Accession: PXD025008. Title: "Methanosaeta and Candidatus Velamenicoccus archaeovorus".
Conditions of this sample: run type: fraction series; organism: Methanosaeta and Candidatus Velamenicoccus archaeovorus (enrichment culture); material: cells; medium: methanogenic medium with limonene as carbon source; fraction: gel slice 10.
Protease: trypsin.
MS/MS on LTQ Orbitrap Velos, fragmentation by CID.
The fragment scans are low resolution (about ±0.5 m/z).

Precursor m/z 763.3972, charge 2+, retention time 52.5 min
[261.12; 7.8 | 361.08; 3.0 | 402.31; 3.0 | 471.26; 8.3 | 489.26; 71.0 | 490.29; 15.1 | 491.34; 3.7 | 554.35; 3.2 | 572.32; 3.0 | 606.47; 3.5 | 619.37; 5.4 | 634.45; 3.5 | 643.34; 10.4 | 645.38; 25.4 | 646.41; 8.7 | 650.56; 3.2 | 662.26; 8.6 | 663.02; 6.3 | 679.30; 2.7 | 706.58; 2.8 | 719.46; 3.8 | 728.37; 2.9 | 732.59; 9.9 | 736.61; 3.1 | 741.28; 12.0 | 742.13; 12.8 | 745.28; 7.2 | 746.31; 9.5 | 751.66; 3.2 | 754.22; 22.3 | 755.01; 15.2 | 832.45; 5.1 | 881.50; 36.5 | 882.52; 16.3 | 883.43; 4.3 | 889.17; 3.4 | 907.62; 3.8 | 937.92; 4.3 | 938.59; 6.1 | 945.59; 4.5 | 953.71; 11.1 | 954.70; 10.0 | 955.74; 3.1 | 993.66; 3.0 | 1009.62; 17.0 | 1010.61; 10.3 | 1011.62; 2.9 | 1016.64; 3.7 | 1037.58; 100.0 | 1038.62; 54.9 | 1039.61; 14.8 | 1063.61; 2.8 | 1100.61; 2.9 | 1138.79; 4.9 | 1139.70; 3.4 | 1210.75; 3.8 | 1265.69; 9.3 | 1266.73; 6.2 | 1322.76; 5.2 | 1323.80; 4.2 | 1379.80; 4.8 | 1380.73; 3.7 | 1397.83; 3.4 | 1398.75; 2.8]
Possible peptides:
  TTIFRFDGVPMGGK, probability 99%
Molecular formula: C69H108N18O19S
Mass error: +2.6 ppm
Backbone bonds with an ion: 9 of 13
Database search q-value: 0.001
Order not shown by the fragments: T1-I3, F6-D7, P10-M11
Peak annotations: 261.12 = y3; 471.26 = y5-18; 489.26 = y5; 490.29 = y5 13C; 619.37 = b5; 645.38 = y7; 646.41 = y7 13C; 662.26 = y12^2+ or b12^2+; 754.22 = precursor-18^2+; 881.50 = b7; 882.52 = b7 13C; 938.59 = b8; 1009.62 = a9; 1037.58 = b9; 1038.62 = b9 13C; 1063.61 = y10; 1210.75 = y11; 1265.69 = b11; 1266.73 = b11 13C; 1322.76 = b12; 1379.80 = b13; 1380.73 = b13 13C